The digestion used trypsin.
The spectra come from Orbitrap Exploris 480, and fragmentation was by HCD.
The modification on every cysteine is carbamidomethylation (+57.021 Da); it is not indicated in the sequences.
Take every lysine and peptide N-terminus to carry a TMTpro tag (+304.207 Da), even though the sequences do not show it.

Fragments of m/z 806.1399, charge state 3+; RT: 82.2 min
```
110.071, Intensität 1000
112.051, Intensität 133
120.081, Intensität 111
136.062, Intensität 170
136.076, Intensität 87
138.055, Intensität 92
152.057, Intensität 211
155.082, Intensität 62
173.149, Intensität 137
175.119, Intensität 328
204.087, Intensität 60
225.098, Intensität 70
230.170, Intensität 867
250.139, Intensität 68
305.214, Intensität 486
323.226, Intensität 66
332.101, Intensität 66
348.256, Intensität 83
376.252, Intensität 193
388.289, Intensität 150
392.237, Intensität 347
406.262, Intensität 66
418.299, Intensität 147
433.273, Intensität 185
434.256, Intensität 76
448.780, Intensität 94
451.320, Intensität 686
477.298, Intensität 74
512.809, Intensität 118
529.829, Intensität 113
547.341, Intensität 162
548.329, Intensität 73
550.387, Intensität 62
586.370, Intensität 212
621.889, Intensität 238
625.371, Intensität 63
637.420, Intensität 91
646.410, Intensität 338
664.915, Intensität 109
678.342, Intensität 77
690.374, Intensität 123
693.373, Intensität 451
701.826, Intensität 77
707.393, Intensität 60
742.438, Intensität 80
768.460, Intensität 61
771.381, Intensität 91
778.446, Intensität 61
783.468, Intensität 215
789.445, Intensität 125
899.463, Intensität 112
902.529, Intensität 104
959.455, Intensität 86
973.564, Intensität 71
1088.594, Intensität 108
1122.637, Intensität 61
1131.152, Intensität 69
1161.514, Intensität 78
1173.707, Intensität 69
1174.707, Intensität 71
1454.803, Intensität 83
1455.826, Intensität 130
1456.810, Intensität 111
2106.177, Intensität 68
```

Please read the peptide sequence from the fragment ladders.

The precursor sits at m/z 806.1399 with charge 3+, so the neutral mass is 2415.398 Da.

The y series goes from the C-terminus, and its starting value is water plus a proton (19.018):
y1 451.320: +432.302 = K(+304.21)
y2 550.387: +99.067 = V
y3 637.420: +87.033 = S
y4 768.460: +131.040 = M
Intact peptide (MH+) less the final y ion: 1647.95 = an open gap

Reading from the N-terminal end, the b series starts at a proton (1.007):
b1 433.273: +432.266 = Q with the terminal +304.21
b3 690.374: +257.101 = possibly A + W, or C(+57.02) + P, or E + Q
b4 789.445: +99.071 = V
b5 902.529: +113.084 = L/I
b6 973.564: +71.035 = A
b7 1088.594: +115.030 = D

The complement of y 768.460 lies 560.36 from b 1088.594: possibly K(+304.21) + Q

What the steps support is Q[257.101 Da]VLAD[560.36 Da]MSVK; they leave the rest open. Any L could be I.

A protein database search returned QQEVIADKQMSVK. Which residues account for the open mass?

257.101: QE, 257.101 by calculation
560.36: K[TMTpro]Q, 560.361 by calculation
The whole peptide comes to 2415.398 Da, against 2415.398 measured.

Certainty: almost certain
Assigned peaks: 451.320 -> y1 | 550.387 -> y2 | 637.420 -> y3 | 768.460 -> y4 | 664.915 -> y6++ | 433.273 -> b1 | 690.374 -> b3 | 789.445 -> b4 | 902.529 -> b5 | 973.564 -> b6 | 1088.594 -> b7 | 305.214 -> cleaved tag